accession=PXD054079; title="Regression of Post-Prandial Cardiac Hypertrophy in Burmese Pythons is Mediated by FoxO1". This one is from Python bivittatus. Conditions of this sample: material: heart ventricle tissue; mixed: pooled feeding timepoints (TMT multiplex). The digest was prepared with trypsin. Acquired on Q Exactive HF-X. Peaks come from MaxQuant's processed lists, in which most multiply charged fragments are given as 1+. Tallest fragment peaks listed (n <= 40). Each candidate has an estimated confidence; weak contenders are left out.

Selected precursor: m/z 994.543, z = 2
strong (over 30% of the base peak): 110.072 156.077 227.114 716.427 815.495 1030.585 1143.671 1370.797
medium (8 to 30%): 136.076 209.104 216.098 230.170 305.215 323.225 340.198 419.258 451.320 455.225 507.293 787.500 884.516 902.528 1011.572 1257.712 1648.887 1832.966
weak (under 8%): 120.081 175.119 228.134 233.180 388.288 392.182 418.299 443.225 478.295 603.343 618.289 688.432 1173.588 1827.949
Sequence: (tmtpro)-NSPLVSQLNLYDIAH
Conf.: almost certain, 99%
Mods: a TMTpro tag on the N-terminus
Elemental formula: C83[13C]7H143N21[15N]2O27
Monoisotopic mass: 1987.0699 Da
Share of listed intensity explained: 84%
Peak annotations: 156.077 is y1+, 815.495 is b5+, 716.427 is b4+, 227.114 is y2+, 110.072 is imm. H, 1370.797 is b10+, 1030.585 is b7+, 1143.671 is b8+, 1257.712 is b9+, 902.528 is b6+, 419.258 is b1+, 884.516 is b6-H2O+, 1648.887 is b12+, 305.215 is cleaved tag, 340.198 is y3+, 455.225 is y4+, 787.500 is a5+, 216.098 is internal-SQ, 209.104 is y2-H2O+, 136.076 is imm. Y, 228.134 is internal-LN, 1173.588 is y10+, 688.432 is a4+, 478.295 is a2+, 618.289 is y5+, 603.343 is b3+, 443.225 is internal-SQLN, 392.182 is internal-LYD